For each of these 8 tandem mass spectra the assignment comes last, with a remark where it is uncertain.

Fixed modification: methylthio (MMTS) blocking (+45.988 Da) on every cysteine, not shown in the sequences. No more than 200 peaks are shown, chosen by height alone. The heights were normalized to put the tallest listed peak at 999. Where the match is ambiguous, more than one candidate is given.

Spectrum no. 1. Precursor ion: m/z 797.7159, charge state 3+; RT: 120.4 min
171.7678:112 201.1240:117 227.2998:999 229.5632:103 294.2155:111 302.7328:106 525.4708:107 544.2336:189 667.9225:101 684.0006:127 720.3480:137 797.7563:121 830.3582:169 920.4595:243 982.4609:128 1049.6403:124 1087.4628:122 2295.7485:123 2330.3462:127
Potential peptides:
1) LHESCTLQEIASLIEAETTEK, uncertain, 60%
Assignments:
544.2336: b9²⁺
830.3582: b7
920.4595: y8
1087.4628: b9

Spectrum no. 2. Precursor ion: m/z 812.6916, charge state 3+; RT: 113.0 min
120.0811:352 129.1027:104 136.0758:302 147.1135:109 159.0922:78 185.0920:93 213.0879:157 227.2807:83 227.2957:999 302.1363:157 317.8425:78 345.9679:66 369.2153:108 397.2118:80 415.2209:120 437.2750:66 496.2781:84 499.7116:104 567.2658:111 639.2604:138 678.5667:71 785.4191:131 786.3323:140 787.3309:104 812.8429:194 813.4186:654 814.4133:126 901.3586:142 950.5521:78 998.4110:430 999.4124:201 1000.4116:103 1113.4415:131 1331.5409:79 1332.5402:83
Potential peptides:
1) ETALVWNYQFADPDFGSCQAK, probable, 90%
PTMs: only the fixed ones; Mass error: -1.3 ppm; Share of listed intensity explained: 53%; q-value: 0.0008
Assignments:
120.0811: F immonium
129.1027: y1-H2O
136.0758: Y immonium
147.1135: y1
159.0922: W immonium
213.0879: b2-H2O
302.1363: b3
397.2118: b4-H2O
415.2209: b4
496.2781: b5-H2O
499.7116: y9²⁺
639.2604: y6
786.3323: y7
787.3309: y7 isotope
901.3586: y8
998.4110: y9
999.4124: y9 isotope
1000.4116: y9 2nd isotope
1113.4415: y10
1331.5409: y12
1332.5402: y12 isotope

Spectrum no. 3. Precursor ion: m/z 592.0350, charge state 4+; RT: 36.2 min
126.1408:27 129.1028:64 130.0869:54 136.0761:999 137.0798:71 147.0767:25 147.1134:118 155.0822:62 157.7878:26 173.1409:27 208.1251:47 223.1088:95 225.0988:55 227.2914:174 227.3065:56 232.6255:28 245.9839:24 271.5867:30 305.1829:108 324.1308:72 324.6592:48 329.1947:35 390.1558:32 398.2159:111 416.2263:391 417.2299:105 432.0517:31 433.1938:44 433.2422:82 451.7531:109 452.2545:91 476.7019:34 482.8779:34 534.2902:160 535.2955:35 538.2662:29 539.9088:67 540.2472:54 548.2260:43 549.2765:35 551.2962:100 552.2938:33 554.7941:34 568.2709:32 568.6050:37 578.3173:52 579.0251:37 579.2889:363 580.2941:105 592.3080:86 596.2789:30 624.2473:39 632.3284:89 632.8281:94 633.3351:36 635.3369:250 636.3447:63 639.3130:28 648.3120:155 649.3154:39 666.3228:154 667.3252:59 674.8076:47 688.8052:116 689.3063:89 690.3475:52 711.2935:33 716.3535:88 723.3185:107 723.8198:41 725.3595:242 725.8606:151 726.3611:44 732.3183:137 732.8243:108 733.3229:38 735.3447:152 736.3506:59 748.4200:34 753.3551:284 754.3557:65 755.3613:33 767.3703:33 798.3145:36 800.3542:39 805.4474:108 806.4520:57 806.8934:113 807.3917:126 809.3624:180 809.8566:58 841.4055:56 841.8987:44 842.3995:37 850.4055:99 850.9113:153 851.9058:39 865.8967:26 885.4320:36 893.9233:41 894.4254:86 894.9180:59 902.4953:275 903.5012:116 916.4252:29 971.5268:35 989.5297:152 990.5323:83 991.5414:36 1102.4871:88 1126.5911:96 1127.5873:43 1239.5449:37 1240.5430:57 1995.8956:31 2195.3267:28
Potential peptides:
1) RTASYSSYADHHSPGLTTQGTK, secure, 99%
PTMs: none; Mass error: +0.6 ppm; Share of listed intensity explained: 83%; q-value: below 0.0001
Assignments:
129.1028: y1-H2O
130.0869: y1-NH3
136.0761: Y immonium
137.0798: Y immonium isotope
147.1134: y1
155.0822: int. PG
225.0988: int. HS
305.1829: y3
324.1308: int. ADH
324.6592: b6-H2O²⁺
329.1947: b3
390.1558: int. DHH
398.2159: b4-H2O
416.2263: b4
417.2299: b4 isotope
433.2422: y4
451.7531: y9²⁺
452.2545: y9²⁺ isotope
534.2902: y5
535.2955: y5 isotope
538.2662: y15³⁺
539.9088: b15³⁺
540.2472: b15³⁺ isotope
551.2962: a5
554.7941: y11-H2O²⁺
579.2889: b5
580.2941: b5 isotope
596.2789: y17³⁺
632.3284: y12²⁺
632.8281: y12²⁺ isotope
633.3351: y12²⁺ 2nd isotope
635.3369: y6
636.3447: y6 isotope
648.3120: b6-H2O
649.3154: b6-H2O isotope
666.3228: b6
667.3252: b6 isotope
688.8052: b12²⁺
689.3063: b12²⁺ isotope
716.3535: y14-H2O²⁺
723.3185: b13-H2O²⁺
723.8198: b13-H2O²⁺ isotope
725.3595: y14²⁺
725.8606: y14²⁺ isotope
726.3611: y14²⁺ 2nd isotope
732.3183: b13²⁺
732.8243: b13²⁺ isotope
733.3229: b13²⁺ 2nd isotope
735.3447: b7-H2O
736.3506: b7-H2O isotope
748.4200: y7
753.3551: b7
754.3557: b7 isotope
755.3613: b7 2nd isotope
800.3542: b15-H2O²⁺
805.4474: y8
806.4520: y8 isotope
806.8934: y15²⁺
807.3917: y15²⁺ isotope
809.3624: b15²⁺
841.4055: y16-H2O²⁺
850.4055: y16²⁺
850.9113: y16²⁺ isotope
865.8967: b16²⁺
893.9233: y17²⁺
894.4254: y17²⁺ isotope
902.4953: y9
903.5012: y9 isotope
916.4252: b8
971.5268: y10-H2O
989.5297: y10
990.5323: y10 isotope
991.5414: y10 2nd isotope
1102.4871: b10
1126.5911: y11
1127.5873: y11 isotope
1239.5449: b11

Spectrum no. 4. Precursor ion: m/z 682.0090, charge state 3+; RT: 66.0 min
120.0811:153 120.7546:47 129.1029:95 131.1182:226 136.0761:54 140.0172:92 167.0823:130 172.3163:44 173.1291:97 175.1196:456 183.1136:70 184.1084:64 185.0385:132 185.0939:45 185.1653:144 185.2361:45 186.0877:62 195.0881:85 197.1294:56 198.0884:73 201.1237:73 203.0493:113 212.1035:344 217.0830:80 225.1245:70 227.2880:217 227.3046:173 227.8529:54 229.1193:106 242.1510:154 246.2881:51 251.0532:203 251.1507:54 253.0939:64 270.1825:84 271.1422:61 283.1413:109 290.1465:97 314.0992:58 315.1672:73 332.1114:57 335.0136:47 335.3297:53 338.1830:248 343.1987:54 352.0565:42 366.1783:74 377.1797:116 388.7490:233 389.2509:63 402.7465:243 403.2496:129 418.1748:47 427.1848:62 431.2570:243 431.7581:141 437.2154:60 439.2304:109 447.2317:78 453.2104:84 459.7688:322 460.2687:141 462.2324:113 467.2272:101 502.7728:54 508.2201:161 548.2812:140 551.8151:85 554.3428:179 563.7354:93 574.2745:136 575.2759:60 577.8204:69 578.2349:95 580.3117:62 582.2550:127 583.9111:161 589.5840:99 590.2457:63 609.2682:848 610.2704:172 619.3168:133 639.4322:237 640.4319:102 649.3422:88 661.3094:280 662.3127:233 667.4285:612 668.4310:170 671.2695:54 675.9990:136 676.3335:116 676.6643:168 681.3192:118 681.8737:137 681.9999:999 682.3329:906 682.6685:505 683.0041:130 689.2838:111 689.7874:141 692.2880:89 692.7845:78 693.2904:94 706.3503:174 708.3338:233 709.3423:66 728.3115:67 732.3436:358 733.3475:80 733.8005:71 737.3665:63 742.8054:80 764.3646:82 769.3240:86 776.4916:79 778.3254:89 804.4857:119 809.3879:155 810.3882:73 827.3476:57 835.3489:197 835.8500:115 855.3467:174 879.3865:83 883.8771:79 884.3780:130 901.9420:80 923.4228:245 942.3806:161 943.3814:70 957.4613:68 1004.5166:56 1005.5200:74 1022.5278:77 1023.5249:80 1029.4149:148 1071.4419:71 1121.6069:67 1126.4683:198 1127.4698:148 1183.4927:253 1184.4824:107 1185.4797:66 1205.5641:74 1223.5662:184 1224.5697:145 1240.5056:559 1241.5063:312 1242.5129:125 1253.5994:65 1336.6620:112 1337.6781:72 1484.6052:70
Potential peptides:
1) LQTLDHIGGSVNTVTMSDR, secure, 99%
PTMs: none; Mass error: -0.2 ppm; Share of listed intensity explained: 21%; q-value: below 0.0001
Assignments:
175.1196: y1
225.1245: b2-NH3
242.1510: b2
290.1465: y2
315.1672: int. VNT
343.1987: b3
366.1783: int. LDH
377.1797: y3
453.2104: y8-H2O²⁺
467.2272: int. TLDH
508.2201: y4
609.2682: y5
610.2704: y5 isotope
675.9990: p-H2O³⁺
676.3335: p-H2O³⁺ isotope
676.6643: p-H2O³⁺ 2nd isotope
708.3338: y6
709.3423: y6 isotope
737.3665: y14²⁺
809.3879: y7
810.3882: y7 isotope
901.9420: y17²⁺
923.4228: y8
957.4613: y18-NH3²⁺
1004.5166: b10-H2O
1022.5278: b10
1023.5249: b10 isotope
1121.6069: b11
1205.5641: y12-H2O
1223.5662: y12
1224.5697: y12 isotope
1336.6620: y13

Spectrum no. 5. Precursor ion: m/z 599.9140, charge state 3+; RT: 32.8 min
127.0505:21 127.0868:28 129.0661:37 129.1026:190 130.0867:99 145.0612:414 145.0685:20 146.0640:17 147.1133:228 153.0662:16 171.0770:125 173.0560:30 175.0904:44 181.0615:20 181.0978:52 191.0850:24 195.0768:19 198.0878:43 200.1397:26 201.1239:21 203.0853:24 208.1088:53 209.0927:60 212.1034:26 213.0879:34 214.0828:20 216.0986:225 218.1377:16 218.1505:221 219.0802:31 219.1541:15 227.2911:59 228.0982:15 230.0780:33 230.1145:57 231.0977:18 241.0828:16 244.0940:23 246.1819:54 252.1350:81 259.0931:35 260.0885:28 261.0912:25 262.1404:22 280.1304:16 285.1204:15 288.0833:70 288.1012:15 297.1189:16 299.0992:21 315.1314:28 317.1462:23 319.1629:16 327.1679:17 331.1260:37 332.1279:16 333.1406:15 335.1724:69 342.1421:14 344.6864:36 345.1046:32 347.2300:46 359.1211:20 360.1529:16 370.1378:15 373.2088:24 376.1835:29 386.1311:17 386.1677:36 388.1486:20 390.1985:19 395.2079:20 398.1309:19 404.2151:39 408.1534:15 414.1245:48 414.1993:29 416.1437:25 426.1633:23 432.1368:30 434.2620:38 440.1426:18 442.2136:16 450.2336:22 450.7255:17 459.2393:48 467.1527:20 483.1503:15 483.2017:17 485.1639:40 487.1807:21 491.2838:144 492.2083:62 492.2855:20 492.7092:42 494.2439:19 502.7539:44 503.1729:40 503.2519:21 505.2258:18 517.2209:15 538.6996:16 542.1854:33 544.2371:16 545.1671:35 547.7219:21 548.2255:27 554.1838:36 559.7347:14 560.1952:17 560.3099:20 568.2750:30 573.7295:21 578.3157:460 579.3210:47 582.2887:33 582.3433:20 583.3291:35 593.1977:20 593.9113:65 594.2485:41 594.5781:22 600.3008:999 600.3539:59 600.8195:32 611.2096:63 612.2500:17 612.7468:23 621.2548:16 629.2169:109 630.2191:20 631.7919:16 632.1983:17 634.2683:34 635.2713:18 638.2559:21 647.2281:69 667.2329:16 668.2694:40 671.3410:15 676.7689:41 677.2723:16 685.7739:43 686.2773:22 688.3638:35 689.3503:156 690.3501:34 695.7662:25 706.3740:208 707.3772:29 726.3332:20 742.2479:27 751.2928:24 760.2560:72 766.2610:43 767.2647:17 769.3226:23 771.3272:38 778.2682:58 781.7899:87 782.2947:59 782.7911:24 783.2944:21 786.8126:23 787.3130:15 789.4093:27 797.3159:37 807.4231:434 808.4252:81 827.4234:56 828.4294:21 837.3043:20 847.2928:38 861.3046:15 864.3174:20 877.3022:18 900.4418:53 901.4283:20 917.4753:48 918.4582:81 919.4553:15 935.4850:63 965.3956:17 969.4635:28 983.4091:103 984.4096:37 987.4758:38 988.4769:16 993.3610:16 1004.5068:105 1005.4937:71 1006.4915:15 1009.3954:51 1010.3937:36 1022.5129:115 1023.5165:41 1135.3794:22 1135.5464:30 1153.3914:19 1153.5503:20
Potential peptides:
1) QPAMEEEPDHEDGDAK, secure, 99%
PTMs: none; Mass error: +2.4 ppm; Share of listed intensity explained: 24%; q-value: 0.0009; Source protein: DEAD-box ATP-dependent RNA helicase 27 (RH27, Q9SB89); Protein positions: 34-49
Assignments:
129.1026: y1-H2O
130.0867: y1-NH3
147.1133: y1
200.1397: y2-H2O
201.1239: y2-NH3
208.1088: b2-H2O
209.0927: b2-NH3
218.1505: y2
219.1541: y2 isotope
244.0940: int. GDA
280.1304: b3-NH3
288.0833: int. DGD
332.1279: int. AME
359.1211: int. DGDA
386.1677: y7²⁺
390.1985: y4
483.2017: y9-H2O²⁺
492.2083: y9²⁺
492.7092: y9²⁺ isotope
505.2258: y5
547.7219: y10-H2O²⁺
548.2255: y10-H2O²⁺ isotope
573.7295: b10-H2O²⁺
593.9113: p-H2O³⁺
594.2485: p-H2O³⁺ isotope
594.5781: p-H2O³⁺ 2nd isotope
612.2500: y11-H2O²⁺
612.7468: y11-H2O²⁺ isotope
621.2548: y11²⁺
634.2683: y6
635.2713: y6 isotope
638.2559: b11-H2O²⁺
668.2694: b6-H2O
676.7689: y12-H2O²⁺
677.2723: y12-H2O²⁺ isotope
685.7739: y12²⁺
686.2773: y12²⁺ isotope
695.7662: b12-H2O²⁺
751.2928: y13²⁺
771.3272: y7
781.7899: b14-H2O²⁺
782.2947: b14-H2O²⁺ isotope
782.7911: b14-H2O²⁺ 2nd isotope
783.2944: b14-H2O²⁺ 3rd isotope
786.8126: y14²⁺
787.3130: y14²⁺ isotope
797.3159: b7-H2O
965.3956: y9-H2O
983.4091: y9
984.4096: y9 isotope
1009.3954: b9-H2O
1010.3937: b9-H2O isotope

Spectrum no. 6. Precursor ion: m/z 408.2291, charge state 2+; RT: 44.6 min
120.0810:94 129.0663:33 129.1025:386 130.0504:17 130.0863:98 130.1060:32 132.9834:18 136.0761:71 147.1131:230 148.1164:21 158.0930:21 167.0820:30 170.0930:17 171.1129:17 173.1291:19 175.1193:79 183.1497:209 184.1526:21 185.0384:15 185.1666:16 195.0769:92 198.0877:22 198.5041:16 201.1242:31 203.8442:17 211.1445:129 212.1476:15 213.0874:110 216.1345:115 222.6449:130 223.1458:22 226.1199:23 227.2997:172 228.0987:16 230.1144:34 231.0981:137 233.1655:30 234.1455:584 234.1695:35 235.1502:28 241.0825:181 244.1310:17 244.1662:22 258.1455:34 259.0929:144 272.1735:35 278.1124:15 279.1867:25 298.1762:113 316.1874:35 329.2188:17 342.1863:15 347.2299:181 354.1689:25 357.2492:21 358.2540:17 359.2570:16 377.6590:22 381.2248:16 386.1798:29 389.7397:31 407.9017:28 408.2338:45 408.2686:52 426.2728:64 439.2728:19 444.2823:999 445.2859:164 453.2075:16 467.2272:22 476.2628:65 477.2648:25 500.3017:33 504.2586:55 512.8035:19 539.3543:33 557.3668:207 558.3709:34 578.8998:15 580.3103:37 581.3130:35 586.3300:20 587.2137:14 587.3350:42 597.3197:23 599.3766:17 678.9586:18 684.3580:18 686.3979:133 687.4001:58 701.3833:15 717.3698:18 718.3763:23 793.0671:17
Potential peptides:
1) EELPLSK, secure, 99%
PTMs: none; Mass error: +0.0 ppm; Share of listed intensity explained: 67%; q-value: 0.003
Assignments:
129.1025: y1-H2O
130.0863: y1-NH3
130.1060: y1-H2O isotope
147.1131: y1
148.1164: y1 isotope
173.1291: int. LS-CO
183.1497: int. LP-CO
184.1526: int. LP-CO isotope
201.1242: int. LS
211.1445: int. LP
212.1476: int. LP isotope
216.1345: y2-H2O
222.6449: y4²⁺
223.1458: y4²⁺ isotope
231.0981: a2
234.1455: y2
235.1502: y2 isotope
241.0825: b2-H2O
259.0929: b2
279.1867: y5²⁺
298.1762: int. PLS
329.2188: y3-H2O
347.2299: y3
354.1689: b3-H2O
426.2728: y4-H2O
444.2823: y4
445.2859: y4 isotope
539.3543: y5-H2O
557.3668: y5
558.3709: y5 isotope

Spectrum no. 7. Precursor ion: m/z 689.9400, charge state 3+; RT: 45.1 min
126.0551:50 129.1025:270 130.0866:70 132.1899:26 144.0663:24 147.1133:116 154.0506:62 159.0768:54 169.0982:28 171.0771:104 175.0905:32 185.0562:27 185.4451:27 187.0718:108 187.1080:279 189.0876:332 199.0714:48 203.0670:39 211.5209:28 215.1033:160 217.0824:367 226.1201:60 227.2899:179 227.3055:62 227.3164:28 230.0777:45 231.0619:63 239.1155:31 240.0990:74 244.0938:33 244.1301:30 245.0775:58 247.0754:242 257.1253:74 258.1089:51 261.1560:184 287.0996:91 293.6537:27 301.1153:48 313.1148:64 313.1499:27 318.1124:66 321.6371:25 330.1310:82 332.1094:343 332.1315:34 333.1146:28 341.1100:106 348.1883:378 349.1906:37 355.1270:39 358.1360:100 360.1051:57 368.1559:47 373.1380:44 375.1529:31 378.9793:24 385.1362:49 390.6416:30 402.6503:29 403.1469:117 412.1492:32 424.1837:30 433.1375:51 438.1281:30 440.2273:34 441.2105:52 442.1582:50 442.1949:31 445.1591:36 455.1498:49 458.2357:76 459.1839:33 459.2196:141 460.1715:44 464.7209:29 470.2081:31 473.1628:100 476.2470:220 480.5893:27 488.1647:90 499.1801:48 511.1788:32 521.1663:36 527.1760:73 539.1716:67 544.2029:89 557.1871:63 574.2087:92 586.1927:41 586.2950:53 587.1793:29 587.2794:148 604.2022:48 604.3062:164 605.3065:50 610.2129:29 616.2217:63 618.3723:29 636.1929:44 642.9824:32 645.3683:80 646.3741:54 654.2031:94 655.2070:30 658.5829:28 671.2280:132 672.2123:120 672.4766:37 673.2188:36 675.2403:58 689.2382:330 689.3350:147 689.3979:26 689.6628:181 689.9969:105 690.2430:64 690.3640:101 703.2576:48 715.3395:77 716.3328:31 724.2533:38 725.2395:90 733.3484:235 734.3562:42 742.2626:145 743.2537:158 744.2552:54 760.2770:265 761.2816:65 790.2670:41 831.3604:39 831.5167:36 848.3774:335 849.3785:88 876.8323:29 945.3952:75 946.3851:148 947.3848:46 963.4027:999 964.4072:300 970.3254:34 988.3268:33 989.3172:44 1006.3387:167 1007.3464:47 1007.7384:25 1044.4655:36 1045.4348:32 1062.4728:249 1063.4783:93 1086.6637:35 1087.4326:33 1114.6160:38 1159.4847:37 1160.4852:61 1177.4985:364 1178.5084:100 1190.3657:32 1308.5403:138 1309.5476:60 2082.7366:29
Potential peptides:
1) SEDAGNDAMDVDDEQQSNK, secure, 99%
PTMs: none; Mass error: +0.5 ppm; Share of listed intensity explained: 70%; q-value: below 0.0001
Assignments:
129.1025: y1-H2O
130.0866: y1-NH3
147.1133: y1
159.0768: int. DA-CO
187.0718: int. DA
187.1080: int. DV-CO
189.0876: a2
199.0714: b2-H2O
203.0670: int. DD-CO
215.1033: int. DV
217.0824: b2
230.0777: int. ND
231.0619: int. DD
240.0990: int. EQ-H2O
244.0938: int. DAG
244.1301: y2-NH3
245.0775: int. ED
247.0754: int. MD
257.1253: int. QQ
258.1089: int. EQ
261.1560: y2
287.0996: int. GND
293.6537: y5-H2O²⁺
301.1153: int. NDA
318.1124: int. DAM
330.1310: int. DVD
332.1094: b3
333.1146: b3 isotope
348.1883: y3
349.1906: y3 isotope
355.1270: int. DEQ-H2O
358.1360: int. DAGN
360.1051: int. DDE
373.1380: int. DEQ
375.1529: a4
385.1362: b4-H2O
403.1469: b4
433.1375: int. DAMD
442.1582: b5-H2O
445.1591: int. DVDD
458.2357: y4-H2O
459.2196: y4-NH3
460.1715: b5
476.2470: y4
488.1647: int. DDEQ
557.1871: b6-NH3
574.2087: b6
586.2950: y5-H2O
587.2794: y5-NH3
604.3062: y5
605.3065: y5 isotope
671.2280: b7-H2O
672.2123: b7-NH3
673.2188: b7-NH3 isotope
715.3395: y6-H2O
733.3484: y6
734.3562: y6 isotope
742.2626: b8-H2O
743.2537: b8-NH3
744.2552: b8-NH3 isotope
760.2770: b8
761.2816: b8 isotope
848.3774: y7
849.3785: y7 isotope
945.3952: y8-H2O
946.3851: y8-NH3
947.3848: y8-NH3 isotope
963.4027: y8
964.4072: y8 isotope
988.3268: b10-H2O
989.3172: b10-NH3
1006.3387: b10
1007.3464: b10 isotope
1044.4655: y9-H2O
1062.4728: y9
1063.4783: y9 isotope
1159.4847: y10-H2O
1177.4985: y10
1178.5084: y10 isotope
1308.5403: y11
1309.5476: y11 isotope

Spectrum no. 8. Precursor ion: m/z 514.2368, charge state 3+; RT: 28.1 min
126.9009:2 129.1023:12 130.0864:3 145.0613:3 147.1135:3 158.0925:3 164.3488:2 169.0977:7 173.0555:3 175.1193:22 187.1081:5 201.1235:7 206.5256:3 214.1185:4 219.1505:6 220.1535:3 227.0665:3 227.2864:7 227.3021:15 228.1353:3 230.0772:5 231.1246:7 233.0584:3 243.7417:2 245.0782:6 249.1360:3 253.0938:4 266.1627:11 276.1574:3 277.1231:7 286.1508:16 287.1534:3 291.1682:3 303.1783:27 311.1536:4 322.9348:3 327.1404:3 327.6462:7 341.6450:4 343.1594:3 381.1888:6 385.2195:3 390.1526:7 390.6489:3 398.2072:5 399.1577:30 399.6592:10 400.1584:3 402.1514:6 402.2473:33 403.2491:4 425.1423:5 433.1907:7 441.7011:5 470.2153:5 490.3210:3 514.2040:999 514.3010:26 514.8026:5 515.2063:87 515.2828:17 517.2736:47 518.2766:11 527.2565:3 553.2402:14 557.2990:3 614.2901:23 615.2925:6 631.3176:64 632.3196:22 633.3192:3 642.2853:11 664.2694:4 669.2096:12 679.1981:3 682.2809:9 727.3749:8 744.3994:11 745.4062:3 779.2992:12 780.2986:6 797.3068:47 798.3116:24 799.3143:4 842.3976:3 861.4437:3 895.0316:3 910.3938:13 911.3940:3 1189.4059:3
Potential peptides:
1) KHDGDEDLNDVQR, secure, 99%
PTMs: none; Mass error: -1.8 ppm; Share of listed intensity explained: 30%; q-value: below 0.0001
Assignments:
145.0613: int. DG-CO
158.0925: y1-NH3
173.0555: int. DG
175.1193: y1
227.0665: int. DE-H2O
228.1353: int. LN
230.0772: int. ND
245.0782: int. DE
249.1360: b2-NH3
253.0938: int. HD
266.1627: b2
277.1231: b5²⁺
286.1508: y2-NH3
287.1534: y2-NH3 isotope
303.1783: y2
341.6450: b6²⁺
343.1594: int. DLN
381.1888: b3
385.2195: y3-NH3
390.1526: b7-H2O²⁺
390.6489: b7-NH3²⁺
399.1577: b7²⁺
399.6592: b7²⁺ isotope
400.1584: b7²⁺ 2nd isotope
402.2473: y3
403.2491: y3 isotope
425.1423: int. HDGD
517.2736: y4
518.2766: y4 isotope
553.2402: b5
614.2901: y5-NH3
615.2925: y5-NH3 isotope
631.3176: y5
632.3196: y5 isotope
633.3192: y5 2nd isotope
664.2694: b6-H2O
682.2809: b6
727.3749: y6-NH3
744.3994: y6
745.4062: y6 isotope
779.2992: b7-H2O
780.2986: b7-H2O isotope
797.3068: b7
798.3116: b7 isotope
799.3143: b7 2nd isotope
842.3976: y7-NH3
910.3938: b8
911.3940: b8 isotope

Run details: The sample is from Arabidopsis thaliana. Conditions of this sample: strain: Col-0; material: seedlings, 7-day-old; extract: streptavidin pull-down of biotinylated proteins, on-bead trypsin digest. The protease used was trypsin. Note that the data were acquired on Orbitrap Exploris 480 with HCD fragmentation.